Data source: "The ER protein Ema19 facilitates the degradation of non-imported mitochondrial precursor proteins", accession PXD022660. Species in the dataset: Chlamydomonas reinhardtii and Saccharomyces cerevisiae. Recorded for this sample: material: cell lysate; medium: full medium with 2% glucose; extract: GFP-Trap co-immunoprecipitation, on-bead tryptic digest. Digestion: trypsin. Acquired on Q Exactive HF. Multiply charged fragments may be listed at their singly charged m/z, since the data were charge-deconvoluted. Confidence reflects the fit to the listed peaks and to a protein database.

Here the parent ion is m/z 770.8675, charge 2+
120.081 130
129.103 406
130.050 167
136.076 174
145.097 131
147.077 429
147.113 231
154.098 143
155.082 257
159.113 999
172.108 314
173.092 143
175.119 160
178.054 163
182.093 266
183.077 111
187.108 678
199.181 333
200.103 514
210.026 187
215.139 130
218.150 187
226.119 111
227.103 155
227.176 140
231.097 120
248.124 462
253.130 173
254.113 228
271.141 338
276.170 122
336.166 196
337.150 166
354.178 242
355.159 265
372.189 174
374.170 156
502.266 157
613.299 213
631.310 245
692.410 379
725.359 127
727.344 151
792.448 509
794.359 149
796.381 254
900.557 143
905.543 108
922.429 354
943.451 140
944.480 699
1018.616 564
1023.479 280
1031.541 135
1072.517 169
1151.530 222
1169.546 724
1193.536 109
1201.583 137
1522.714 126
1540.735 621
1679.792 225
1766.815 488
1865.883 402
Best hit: QAATPEFKEYQTQ
Posterior probability: 99%
Modified residues: none
Monoisotopic mass: 1539.7205 Da
Precursor mass error: -0.1 ppm
Intensity explained: 40%
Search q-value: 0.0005
Observed mass: 1539.720 Da
Peak annotations:
ion	m/z
y1	147.077
y2	248.124
y6	796.381
y7	943.451
y9	1169.546
b2	200.103
b3	271.141
b4	372.189
y1-NH3	130.050
y2-NH3	231.097
y9-H2O	1151.530
b2-H2O	182.093
b2-NH3	183.077
b3-H2O	253.130
b3-NH3	254.113
b4-H2O	354.178
b4-NH3	355.159
b7-H2O	727.344
a2	172.108
prec	1540.735
PEF internal	374.170
PEFK internal	502.266
PEFKE internal	631.310
immonium F	120.081
immonium Y	136.076